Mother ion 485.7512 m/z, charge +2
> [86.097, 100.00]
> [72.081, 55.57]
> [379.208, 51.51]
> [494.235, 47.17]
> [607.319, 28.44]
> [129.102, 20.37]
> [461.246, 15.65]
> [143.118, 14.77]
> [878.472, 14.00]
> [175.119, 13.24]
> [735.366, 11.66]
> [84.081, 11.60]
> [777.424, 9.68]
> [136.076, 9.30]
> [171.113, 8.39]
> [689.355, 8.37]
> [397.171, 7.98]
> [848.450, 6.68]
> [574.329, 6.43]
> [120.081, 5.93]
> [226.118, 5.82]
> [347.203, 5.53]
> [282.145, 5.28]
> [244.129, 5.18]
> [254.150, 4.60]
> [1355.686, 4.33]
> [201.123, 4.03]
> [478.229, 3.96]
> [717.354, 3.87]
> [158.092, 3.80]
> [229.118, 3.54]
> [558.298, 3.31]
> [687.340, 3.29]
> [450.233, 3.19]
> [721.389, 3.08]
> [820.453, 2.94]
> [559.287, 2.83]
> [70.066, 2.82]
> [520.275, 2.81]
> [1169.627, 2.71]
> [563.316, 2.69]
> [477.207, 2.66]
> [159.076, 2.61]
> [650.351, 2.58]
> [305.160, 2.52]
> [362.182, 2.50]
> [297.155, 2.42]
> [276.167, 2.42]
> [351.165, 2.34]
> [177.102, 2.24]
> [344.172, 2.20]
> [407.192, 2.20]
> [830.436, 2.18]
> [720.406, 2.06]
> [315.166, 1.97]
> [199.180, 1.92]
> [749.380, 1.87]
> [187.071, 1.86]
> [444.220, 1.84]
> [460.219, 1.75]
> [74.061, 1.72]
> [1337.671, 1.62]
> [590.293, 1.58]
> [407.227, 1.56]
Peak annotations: 175.119 -> y1, 276.167 -> y2, 347.203 -> y3, 461.246 -> y4, 574.329 -> y5, 689.355 -> y6, 282.145 -> b3, 397.171 -> b4, 158.092 -> y1-NH3, 444.220 -> y4-NH3, 254.150 -> a3, 74.061 -> Imm-T, 86.097 -> Imm-L/I
Possible peptides:
#1 (-17.03)-QGIDLNATR	firm, 99%
Calculated mass: 969.4880 Da | Error: -0.1 ppm | Intensity explained: 31% | Bond coverage: 6 of 8 | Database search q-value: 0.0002 | Source protein: Putative Cation:Proton Antiporter-2 (CPA2) Family protein (NCAV_0498, A0A2K5APW6) | Residues: 349-357

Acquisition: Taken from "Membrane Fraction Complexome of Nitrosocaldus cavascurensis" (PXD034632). Origin (species): Candidatus Nitrosocaldus cavascurensis. Sample details: material: cell membrane fraction; medium: freshwater medium with 1 mM ammonium chloride and 1 mM pyruvate; setting: bioreactor batch culture at 68 °C, pH 7.0; extract: n-dodecyl-beta-D-maltoside solubilized membrane proteins, blue-native PAGE gel bands. Proteins were proteolysed with trypsin. Data were collected on Q Exactive HF. The software merged each recognised isotope cluster into one peak at charge 1.